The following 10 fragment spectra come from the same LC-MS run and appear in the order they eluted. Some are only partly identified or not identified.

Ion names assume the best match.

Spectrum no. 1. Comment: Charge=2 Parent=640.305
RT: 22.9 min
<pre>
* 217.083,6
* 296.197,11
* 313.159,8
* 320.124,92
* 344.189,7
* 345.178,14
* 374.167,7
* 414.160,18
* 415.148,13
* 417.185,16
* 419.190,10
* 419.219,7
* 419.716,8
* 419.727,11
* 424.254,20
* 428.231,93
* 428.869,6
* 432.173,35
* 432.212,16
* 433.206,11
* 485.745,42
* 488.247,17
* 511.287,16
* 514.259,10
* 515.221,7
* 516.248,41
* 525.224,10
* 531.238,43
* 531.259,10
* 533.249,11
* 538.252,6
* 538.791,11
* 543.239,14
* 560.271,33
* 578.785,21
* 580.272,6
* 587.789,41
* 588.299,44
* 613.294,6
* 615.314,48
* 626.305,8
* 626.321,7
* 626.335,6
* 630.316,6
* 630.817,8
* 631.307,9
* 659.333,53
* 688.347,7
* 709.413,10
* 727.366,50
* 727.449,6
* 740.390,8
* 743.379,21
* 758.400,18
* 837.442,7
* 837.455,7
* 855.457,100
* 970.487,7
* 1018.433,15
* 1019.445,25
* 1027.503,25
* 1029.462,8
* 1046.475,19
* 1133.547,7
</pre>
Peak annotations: none
Proposed peptide: no peptide assigned

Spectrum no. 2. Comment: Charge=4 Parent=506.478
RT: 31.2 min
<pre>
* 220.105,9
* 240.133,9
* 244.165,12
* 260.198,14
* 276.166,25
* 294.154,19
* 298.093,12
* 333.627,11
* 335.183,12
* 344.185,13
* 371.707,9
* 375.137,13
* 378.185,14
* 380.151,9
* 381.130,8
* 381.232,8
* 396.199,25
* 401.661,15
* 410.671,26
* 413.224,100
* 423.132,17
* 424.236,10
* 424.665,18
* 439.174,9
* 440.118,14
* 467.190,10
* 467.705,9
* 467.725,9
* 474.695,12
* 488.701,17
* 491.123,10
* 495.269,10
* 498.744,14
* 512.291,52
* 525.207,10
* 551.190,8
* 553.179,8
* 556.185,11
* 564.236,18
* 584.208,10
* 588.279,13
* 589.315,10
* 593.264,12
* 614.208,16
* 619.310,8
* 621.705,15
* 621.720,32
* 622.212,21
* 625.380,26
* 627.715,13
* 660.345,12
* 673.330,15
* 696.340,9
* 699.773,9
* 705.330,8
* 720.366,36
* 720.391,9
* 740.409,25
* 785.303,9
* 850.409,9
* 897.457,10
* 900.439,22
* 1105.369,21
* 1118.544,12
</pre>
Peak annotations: y_2 276.166; b_2 294.154; internal HC[Carbamidomethyl] 298.093; y_3-NH3 396.199; y_3 413.224; internal FC[Carbamidomethyl]D 423.132; b_6 2+ 424.665; b_8 2+ 488.701; y_4-NH3 495.269; y_4 512.291; y_10 2+ 588.279; b_4 614.208; y_5 625.380; y_12-H2O 2+ 696.340; b_11 2+ 699.773; y_12 2+ 705.330; y_6 740.409; y_7 900.439; y_9 1118.544
Proposed peptide: [Carbamidomethyl]-VHC[Carbamidomethyl]C[Carbamidomethyl]PHGAFC[Carbamidomethyl]DLVHTR
Probability: 0.60
Other possibilities: VH[Carbamidomethyl]C[Carbamidomethyl]C[Carbamidomethyl]PHGAFC[Carbamidomethyl]DLVHTR (0.15); other (0.25)

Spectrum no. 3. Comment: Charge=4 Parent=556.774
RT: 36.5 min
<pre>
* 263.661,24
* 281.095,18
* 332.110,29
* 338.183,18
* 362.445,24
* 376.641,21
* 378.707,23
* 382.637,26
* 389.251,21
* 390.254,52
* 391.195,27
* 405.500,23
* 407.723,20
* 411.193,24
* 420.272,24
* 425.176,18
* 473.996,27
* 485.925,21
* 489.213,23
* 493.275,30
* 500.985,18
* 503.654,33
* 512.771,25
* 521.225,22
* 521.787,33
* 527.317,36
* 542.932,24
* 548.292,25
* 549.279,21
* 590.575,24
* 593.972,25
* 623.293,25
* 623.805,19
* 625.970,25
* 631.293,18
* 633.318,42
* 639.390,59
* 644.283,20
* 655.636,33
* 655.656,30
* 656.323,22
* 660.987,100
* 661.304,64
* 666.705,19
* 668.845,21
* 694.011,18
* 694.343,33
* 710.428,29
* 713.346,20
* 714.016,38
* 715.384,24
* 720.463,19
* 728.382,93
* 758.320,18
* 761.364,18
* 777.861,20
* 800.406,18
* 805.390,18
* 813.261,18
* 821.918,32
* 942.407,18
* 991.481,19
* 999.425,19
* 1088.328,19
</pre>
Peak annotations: y_4 2+ 263.661; y_3 389.251; y_12 3+ 485.925; y_8-NH3 2+ 512.771; y_5 639.390; y_16 3+ 660.987; y_17 3+ 694.011; y_17 3+ 13C 694.343; y_6 710.428; y_12 2+ 728.382
Proposed peptide: SGVSDHWALDDH[Carbamidomethyl]HALHLTR
Probability: 0.15
Other possibilities: SGVSDHWALDDHH[Carbamidomethyl]ALHLTR (0.15); other (0.70)

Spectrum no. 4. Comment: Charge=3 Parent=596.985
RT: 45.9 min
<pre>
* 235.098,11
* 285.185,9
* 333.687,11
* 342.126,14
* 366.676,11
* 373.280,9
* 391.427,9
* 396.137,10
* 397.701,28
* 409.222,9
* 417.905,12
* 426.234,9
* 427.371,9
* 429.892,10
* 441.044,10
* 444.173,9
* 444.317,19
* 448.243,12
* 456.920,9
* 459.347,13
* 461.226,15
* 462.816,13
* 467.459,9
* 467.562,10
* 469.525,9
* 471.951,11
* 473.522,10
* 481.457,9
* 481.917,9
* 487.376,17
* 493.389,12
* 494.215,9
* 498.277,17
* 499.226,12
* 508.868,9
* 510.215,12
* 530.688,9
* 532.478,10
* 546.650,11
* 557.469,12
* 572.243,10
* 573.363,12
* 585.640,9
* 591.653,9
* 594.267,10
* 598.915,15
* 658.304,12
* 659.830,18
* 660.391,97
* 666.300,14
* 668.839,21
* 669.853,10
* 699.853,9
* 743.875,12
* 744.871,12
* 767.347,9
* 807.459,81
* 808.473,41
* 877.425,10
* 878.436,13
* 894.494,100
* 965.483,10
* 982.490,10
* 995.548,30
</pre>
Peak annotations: y_3 373.280; b_7 2+ 397.701; y_4 444.317; y_9 2+ 498.277; y_5 573.363; y_12-H2O 2+ 659.830; y_6 660.391; y_12 2+ 668.839; y_14-H2O 2+ 743.875; y_7 807.459; b_8-H2O 877.425; b_8-NH3 878.436; y_8 894.494; b_9 982.490; y_9 995.548
Proposed peptide: [Carbamidomethyl]-VKPAPDETSFSEALLK
Probability: 0.60
Other possibilities: other (0.40)

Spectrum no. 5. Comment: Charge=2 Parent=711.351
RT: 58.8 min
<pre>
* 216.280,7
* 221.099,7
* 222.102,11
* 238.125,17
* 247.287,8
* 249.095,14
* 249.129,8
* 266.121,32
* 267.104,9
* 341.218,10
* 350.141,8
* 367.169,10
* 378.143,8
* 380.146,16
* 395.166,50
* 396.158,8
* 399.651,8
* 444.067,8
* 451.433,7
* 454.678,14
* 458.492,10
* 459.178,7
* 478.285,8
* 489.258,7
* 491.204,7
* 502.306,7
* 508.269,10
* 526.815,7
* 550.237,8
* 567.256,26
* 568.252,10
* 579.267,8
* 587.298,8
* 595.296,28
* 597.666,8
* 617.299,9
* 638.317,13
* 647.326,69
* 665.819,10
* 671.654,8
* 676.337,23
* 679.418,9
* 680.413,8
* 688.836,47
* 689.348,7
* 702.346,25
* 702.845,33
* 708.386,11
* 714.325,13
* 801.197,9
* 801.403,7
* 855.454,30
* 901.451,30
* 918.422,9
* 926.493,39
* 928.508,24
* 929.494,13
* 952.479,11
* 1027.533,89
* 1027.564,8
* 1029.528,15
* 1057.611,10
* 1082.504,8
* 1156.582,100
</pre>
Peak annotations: a_3 367.169; b_3 395.166; y_3 508.269; b_5 567.256; y_4 595.296; y_10-H2O 2+ 638.317; y_10 2+ 647.326; p-H2O 2+ 702.346; p-NH3 2+ 702.845; y_5 708.386; b_6 714.325; y_6 855.454; y_7 926.493; y_8 1027.533; b_9-H2O 1082.504; y_9 1156.582
Proposed peptide: [Carbamidomethyl]-AHETAFLSWFR
Probability: 0.85
Other possibilities: other (0.15)
Bonds covered: 8 of 10

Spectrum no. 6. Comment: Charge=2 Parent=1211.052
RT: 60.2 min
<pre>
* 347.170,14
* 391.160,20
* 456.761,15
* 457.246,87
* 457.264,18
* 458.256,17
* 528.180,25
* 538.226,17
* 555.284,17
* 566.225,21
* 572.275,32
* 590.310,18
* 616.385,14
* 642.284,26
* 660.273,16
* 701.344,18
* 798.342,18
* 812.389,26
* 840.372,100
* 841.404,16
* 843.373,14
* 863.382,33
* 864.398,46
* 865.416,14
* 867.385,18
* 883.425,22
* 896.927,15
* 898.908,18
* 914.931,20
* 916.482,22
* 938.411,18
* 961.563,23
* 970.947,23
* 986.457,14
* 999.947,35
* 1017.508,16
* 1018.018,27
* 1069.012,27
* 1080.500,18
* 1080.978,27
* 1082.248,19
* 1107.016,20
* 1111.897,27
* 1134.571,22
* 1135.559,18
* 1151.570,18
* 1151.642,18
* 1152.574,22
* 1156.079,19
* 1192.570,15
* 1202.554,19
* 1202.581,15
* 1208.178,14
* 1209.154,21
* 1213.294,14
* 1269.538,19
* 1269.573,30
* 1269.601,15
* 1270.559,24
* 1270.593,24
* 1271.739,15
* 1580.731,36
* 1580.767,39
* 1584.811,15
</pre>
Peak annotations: y_4 457.246; y_5 572.275; b_7 840.372; y_7 864.398; y_16 2+ 970.947; y_18 2+ 1080.978; b_10 1151.570; b_10 13C 1152.574; p-NH3 2+ 1202.554; y_10 1270.559
Proposed peptide: FLYGC[Carbamidomethyl]QAPTIC[Carbamidomethyl]FVYQ[Deamidated]DPQGR
Probability: 0.55
Other possibilities: FLYGC[Carbamidomethyl]QAPTIC[Carbamidomethyl]FVYQDPQGR via the M+1 peak (0.10); other (0.35)

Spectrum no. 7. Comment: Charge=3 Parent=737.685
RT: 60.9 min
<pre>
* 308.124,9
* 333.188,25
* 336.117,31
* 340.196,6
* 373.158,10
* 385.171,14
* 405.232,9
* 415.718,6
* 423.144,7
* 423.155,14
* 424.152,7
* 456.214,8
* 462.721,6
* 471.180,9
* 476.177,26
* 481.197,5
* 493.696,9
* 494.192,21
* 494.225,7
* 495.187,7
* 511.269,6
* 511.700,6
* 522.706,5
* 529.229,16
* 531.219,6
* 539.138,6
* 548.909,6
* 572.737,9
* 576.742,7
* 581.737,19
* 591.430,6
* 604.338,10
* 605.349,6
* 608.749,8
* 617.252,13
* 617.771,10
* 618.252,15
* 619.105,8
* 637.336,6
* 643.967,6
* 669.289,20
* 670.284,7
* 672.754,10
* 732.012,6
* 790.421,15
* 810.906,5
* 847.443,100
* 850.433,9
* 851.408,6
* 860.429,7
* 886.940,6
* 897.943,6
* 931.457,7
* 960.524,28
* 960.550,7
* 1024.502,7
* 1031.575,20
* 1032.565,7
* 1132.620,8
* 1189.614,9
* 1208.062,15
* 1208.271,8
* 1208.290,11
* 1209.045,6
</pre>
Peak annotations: a_2 308.124; y_2 333.188; b_2 336.117; internal PATD 385.171; y_7-NH3 2+ 415.718; b_3 423.155; b_4-H2O 476.177; b_4 494.192; y_5 604.338; p-NH3 3+ 732.012; y_6 790.421; y_16 2+ 810.906; y_7 847.443; y_17-H2O 2+ 850.433; y_8 960.524; y_9 1031.575; y_10 1132.620; y_11 1189.614
Proposed peptide: [Carbamidomethyl]-YDSAPATDGSGTALGWTVAWK
Probability: 0.90
Bonds covered: 12 of 20

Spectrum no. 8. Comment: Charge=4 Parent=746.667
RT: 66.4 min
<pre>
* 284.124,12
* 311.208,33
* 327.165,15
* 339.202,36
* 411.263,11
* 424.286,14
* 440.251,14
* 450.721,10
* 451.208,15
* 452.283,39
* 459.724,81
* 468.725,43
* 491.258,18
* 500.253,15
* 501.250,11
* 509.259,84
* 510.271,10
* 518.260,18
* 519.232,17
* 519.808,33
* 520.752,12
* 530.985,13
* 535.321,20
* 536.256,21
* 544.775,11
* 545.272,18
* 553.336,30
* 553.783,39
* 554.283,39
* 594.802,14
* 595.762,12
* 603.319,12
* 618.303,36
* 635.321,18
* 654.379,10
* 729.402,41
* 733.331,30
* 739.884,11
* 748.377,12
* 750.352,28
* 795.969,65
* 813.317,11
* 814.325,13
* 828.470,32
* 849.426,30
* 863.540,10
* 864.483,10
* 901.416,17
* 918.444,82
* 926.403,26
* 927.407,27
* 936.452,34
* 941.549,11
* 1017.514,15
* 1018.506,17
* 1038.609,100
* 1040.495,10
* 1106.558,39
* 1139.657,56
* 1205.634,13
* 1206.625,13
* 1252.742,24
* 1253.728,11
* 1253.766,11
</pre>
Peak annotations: internal TPAG 327.165; internal PAGL 339.202; internal TPIV 411.263; internal PAGLI 452.283; b_8-H2O 2+ 459.724; b_8 2+ 468.725; b_9-H2O 2+ 509.259; b_9 2+ 518.260; b_4-NH3 519.232; y_9 2+ 519.808; y_15 3+ 530.985; b_4 536.256; b_10-H2O 2+ 544.775; b_10-NH3 2+ 545.272; internal PAGLIT 553.336; b_10 2+ 553.783; b_10 2+ 13C 554.283; b_11-NH3 2+ 594.802; b_11 2+ 603.319; b_5-NH3 618.303; b_5 635.321; y_6 729.402; b_6-NH3 733.331; b_6 750.352; y_15 2+ 795.969; y_7 828.470; b_7 849.426; b_8-H2O 918.444; b_8 936.452; y_8 941.549; b_9-H2O 1017.514; b_9-NH3 1018.506; y_9 1038.609; b_10 1106.558; y_10 1139.657; b_11 1205.634; y_11 1252.742
Proposed peptide: QNH[Carbamidomethyl]VVDVSVAVSTPAGLITPIVFNAHIK
Probability: 0.35
Other possibilities: [Carbamidomethyl]-QNHVVDVSVAVSTPAGLITPIVFNAHIK (0.25); other (0.40)

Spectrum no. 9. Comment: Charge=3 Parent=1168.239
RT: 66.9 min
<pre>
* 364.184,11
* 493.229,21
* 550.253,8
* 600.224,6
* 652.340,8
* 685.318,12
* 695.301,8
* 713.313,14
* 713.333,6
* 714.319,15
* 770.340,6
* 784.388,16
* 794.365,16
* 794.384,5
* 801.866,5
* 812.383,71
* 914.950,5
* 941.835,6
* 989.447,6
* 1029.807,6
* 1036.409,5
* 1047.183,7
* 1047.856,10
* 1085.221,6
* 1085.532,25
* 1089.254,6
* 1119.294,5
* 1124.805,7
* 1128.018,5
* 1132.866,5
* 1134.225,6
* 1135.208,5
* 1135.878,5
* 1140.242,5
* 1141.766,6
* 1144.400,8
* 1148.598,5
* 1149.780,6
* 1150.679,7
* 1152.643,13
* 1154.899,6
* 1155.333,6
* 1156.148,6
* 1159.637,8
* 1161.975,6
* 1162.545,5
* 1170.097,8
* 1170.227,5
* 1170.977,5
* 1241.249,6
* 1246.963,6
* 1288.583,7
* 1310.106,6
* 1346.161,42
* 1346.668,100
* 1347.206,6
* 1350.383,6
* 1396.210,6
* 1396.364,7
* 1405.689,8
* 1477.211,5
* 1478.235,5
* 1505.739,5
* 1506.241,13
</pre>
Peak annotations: b_3 364.184; b_4 493.229; b_5 550.253; a_6 685.318; b_6-H2O 695.301; b_6 713.313; a_7 784.388; b_7-H2O 794.365; b_7 812.383; y_25 2+ 1346.161; y_25 2+ 13C 1346.668; y_28 2+ 1505.739; y_28 2+ 13C 1506.241
Proposed peptide: SYIEGYVPSQADVAVFEAVSSPPPADLC[Carbamidomethyl]H[Carbamidomethyl]ALR
Probability: 0.25
Other possibilities: SYIEGYVPSQADVAVFEAVSSPPPAD[Carbamidomethyl]LC[Carbamidomethyl]HALR (0.05); other (0.70)

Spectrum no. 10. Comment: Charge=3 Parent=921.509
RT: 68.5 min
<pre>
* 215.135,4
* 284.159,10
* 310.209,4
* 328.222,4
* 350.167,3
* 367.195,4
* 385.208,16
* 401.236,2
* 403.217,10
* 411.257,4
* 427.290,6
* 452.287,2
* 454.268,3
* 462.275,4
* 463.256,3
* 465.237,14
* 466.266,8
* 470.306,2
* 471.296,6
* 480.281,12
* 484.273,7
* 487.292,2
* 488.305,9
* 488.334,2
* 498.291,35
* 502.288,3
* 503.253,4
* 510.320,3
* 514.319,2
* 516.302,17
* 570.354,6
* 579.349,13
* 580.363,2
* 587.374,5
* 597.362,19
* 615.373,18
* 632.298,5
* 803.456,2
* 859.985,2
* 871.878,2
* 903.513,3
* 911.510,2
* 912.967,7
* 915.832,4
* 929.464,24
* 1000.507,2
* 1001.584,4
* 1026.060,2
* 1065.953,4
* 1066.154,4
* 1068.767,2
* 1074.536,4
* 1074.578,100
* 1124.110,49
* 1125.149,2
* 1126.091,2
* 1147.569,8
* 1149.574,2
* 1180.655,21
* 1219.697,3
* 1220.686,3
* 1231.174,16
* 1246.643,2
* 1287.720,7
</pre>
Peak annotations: b_3-H2O 284.159; internal LTL 328.222; b_4-H2O 385.208; b_4 403.217; internal TLVP 411.257; internal LTLV 427.290; y_8 2+ 465.237; a_5 488.305; b_5-H2O 498.291; y_4 503.253; b_5 516.302; a_6 587.374; b_6-H2O 597.362; b_6 615.373; y_5 632.298; y_16 2+ 912.967; p-NH3 3+ 915.832; y_8 929.464; y_9 1000.507; y_18 2+ 1026.060; y_19 2+ 1074.578; y_20 2+ 1124.110; y_10 1147.569; y_21 2+ 1180.655; y_22 2+ 1231.174; y_11 1246.643; y_23 2+ 1287.720
Proposed peptide: STLTLVPLLGVH[Carbamidomethyl]EVVFAPVTEEQAR
Probability: 0.55
Other possibilities: STLTLVPLLGVHE[Carbamidomethyl]VVFAPVTEEQAR (0.20); other (0.25)

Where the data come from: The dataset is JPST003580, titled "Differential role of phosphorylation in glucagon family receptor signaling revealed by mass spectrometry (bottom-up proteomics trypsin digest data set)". This sample is of Homo sapiens origin. Digestion protease: trypsin.